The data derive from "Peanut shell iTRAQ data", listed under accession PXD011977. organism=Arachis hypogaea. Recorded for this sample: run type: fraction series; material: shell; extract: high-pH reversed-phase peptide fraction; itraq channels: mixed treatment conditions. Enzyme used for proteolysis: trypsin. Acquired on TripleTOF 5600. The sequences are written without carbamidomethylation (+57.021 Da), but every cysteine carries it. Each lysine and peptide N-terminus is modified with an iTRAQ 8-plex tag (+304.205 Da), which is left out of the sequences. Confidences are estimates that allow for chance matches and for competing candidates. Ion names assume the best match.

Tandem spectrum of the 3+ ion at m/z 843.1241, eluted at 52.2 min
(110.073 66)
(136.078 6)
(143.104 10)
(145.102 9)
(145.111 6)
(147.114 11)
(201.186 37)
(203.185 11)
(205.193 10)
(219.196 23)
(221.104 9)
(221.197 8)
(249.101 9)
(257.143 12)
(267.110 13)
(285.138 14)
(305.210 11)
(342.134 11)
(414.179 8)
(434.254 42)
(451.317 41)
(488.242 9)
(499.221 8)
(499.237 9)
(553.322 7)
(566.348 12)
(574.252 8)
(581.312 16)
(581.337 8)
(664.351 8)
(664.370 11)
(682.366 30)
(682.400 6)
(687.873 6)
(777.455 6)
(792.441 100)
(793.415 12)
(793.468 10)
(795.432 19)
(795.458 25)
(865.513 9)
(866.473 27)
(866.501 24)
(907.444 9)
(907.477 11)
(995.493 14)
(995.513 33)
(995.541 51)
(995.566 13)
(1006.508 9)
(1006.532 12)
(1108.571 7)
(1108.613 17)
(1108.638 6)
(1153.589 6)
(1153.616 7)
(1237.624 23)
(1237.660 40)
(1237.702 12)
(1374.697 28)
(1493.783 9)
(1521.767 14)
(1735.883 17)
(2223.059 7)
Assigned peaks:
451.317	y1 +K
566.348	y2 +D
792.441	y4 +PE
907.477	y5 +D
1006.532	y6 +V
1153.616	y7 +F
434.254	b1 +E
682.366	b3 +FT
795.458	b4 +L
866.501	b5 +A
995.541	b6 +E
1108.613	b7 +I
1237.660	b8 +E
1374.697	b9 +H
687.873	b9^2+
1521.767	b10 +F
1735.883	b12 +VD
664.370	b3-H2O
777.455	b4-H2O
553.322	a2
267.110	internal EH
414.179	internal EHF
110.073	immonium H
305.210	tag ion
Interpretation: EFTLAEIEHFVDPEDK (confident, 99%)
Calculated monoisotopic mass: 2526.3103 Da; Precursor error: +15.9 ppm; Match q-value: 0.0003; Precursor neutral mass: 2526.350 Da; Residues the ladder does not order: F2-T3, P13-E14